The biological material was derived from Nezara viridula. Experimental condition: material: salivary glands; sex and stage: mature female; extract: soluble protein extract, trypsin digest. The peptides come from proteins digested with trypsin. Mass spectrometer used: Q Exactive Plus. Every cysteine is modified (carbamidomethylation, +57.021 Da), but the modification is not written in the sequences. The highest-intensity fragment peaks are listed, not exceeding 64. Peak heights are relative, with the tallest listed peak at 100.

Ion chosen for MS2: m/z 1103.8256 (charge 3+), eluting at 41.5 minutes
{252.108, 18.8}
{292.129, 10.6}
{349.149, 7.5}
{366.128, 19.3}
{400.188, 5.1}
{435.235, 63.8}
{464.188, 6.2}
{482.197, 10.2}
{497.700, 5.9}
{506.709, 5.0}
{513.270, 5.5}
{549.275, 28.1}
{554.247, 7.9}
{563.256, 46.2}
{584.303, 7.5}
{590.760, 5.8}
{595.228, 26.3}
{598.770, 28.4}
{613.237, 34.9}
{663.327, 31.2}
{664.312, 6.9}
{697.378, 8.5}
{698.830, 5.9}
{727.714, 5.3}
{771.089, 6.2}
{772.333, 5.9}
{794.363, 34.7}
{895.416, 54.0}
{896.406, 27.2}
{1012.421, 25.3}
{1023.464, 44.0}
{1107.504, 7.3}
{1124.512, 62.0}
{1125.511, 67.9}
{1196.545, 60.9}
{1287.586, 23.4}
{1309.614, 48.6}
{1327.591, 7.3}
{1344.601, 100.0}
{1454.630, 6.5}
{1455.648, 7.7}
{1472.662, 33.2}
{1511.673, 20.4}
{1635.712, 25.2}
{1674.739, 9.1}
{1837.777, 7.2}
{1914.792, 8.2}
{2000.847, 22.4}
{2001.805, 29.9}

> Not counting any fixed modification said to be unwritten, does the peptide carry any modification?
Modifications to report: none.

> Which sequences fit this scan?
  NHETMPTSNLAISDYYQGYTQTMNNPYR	0.99

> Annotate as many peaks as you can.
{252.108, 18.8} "b2"
{292.129, 10.6} "internal-YQ"
{349.149, 7.5} "internal-YQG"
{366.128, 19.3} "internal-SDY"
{400.188, 5.1} "none"
{435.235, 63.8} "y3"
{464.188, 6.2} "b4-H2O"
{482.197, 10.2} "b4"
{497.700, 5.9} "b9-H2O++"
{506.709, 5.0} "b9++"
{513.270, 5.5} "internal-PTSNL"
{549.275, 28.1} "y4"
{554.247, 7.9} "b10-H2O++"
{563.256, 46.2} "b10++"
{584.303, 7.5} "internal-PTSNLA"
{590.760, 5.8} "none"
{595.228, 26.3} "b5-H2O"
{598.770, 28.4} "b11++"
{613.237, 34.9} "b5"
{663.327, 31.2} "y5"
{664.312, 6.9} "none"
{697.378, 8.5} "none"
{698.830, 5.9} "b13++"
{727.714, 5.3} "none"
{771.089, 6.2} "none"
{772.333, 5.9} "none"
{794.363, 34.7} "y6"
{895.416, 54.0} "y7"
{896.406, 27.2} "none"
{1012.421, 25.3} "b9"
{1023.464, 44.0} "y8"
{1107.504, 7.3} "b10-H2O"
{1124.512, 62.0} "y9"
{1125.511, 67.9} "b10"
{1196.545, 60.9} "b11"
{1287.586, 23.4} "y10"
{1309.614, 48.6} "b12"
{1327.591, 7.3} "y11-NH3"
{1344.601, 100.0} "y11"
{1454.630, 6.5} "y12-H2O"
{1455.648, 7.7} "y12-NH3"
{1472.662, 33.2} "y12"
{1511.673, 20.4} "b14"
{1635.712, 25.2} "y13"
{1674.739, 9.1} "b15"
{1837.777, 7.2} "b16"
{1914.792, 8.2} "none"
{2000.847, 22.4} "y16"
{2001.805, 29.9} "none"

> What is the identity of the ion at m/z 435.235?
The m/z 435.235 peak is y3, meaning the last 3 residues (PYR), charge 1+.

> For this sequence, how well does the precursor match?
The error is +1.4 ppm relative to the theoretical m/z of 1103.8240.